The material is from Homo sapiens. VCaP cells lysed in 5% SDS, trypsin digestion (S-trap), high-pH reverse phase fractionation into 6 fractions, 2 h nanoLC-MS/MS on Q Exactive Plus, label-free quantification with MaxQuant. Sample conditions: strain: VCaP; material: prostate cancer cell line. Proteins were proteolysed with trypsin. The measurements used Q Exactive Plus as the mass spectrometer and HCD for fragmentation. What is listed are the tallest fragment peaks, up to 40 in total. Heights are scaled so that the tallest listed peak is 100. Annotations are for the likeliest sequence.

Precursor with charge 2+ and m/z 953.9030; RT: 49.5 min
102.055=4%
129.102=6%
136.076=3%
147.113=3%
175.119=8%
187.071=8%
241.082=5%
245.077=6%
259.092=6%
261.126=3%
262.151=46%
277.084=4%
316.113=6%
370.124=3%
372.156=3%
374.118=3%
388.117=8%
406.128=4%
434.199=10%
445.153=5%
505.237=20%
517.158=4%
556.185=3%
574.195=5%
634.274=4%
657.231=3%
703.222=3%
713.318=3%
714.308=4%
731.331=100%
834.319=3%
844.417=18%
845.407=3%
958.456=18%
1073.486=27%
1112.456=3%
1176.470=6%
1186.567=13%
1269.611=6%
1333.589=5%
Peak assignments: 175.12: y1 +R; 262.15: y2 +S; 434.20: y4 +GD; 505.24: y5 +A; 634.27: y6 +E; 731.33: y7 +P; 844.42: y8 +L; 958.46: y9 +N; 1073.49: y10 +D; 1186.57: y11 +L; 1333.59: y12 +M(+15.99); 187.07: b2 +AD; 316.11: b3 +E; 445.15: b4 +E; 574.20: b5 +E; 834.32: b7 +M(+15.99)L; 1176.47: b10 +DNL; 713.32: y7-H2O; 714.31: y7-NH3; 1269.61: y12-CH4SO; 556.19: b5-H2O; 657.23: b6-CH4SO; 703.22: b6-H2O; 241.08: EE-H2O internal; 245.08: DE internal; 259.09: EE internal; 261.13: M(+15.99)L internal; 277.08: EM(+15.99) internal; 374.12: DEE internal; 388.12: EEM(+15.99)-H2O internal; 406.13: EEM(+15.99) internal; 102.06: E immonium
Peptide call: ADEEEM(+15.99)LDNLPEAGDSR 99%
Calculated monoisotopic mass: 1905.7898 Da
Mass error: +0.9 ppm
Intensity explained: 93%
Cleavages seen: 14 of 16
Species: Homo sapiens
Order not shown by the fragments: A1-D2, G14-D15